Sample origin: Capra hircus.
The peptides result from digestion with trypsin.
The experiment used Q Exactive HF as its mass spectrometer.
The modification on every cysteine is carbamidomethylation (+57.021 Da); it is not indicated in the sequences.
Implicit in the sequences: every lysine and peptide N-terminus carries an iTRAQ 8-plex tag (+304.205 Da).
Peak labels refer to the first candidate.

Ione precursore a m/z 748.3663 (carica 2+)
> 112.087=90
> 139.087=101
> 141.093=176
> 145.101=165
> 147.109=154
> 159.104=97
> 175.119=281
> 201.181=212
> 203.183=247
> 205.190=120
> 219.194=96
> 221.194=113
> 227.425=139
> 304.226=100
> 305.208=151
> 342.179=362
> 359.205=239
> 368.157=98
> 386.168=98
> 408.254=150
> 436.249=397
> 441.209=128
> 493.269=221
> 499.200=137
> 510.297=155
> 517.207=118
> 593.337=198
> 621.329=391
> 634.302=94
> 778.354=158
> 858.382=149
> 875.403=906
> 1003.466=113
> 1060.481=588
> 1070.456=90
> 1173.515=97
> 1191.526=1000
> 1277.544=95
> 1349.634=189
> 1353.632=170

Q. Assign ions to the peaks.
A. 112.087 -> imm R-NH3; 175.119 -> y1+; 342.179 -> y3-NH3+; 359.205 -> y3+; 386.168 -> int(PGSGS); 408.254 -> a1+; 436.249 -> b1+; 493.269 -> b2+; 517.207 -> int(PGSGSM); 593.337 -> a3+; 621.329 -> b3+; 634.302 -> y6+; 778.354 -> y8+; 858.382 -> y9-NH3+; 875.403 -> y9+; 1003.466 -> y10+; 1060.481 -> y11+

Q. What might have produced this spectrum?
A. MGQPGSGSMPSR (confidence 99%)

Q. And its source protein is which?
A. Ataxin 2 (ATXN2, A0A452EB49), residues 501 to 512 (shared; other genes: 5).

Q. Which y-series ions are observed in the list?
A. y1, y3, y6, y8, y9, y10 and y11.

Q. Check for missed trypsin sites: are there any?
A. There are none.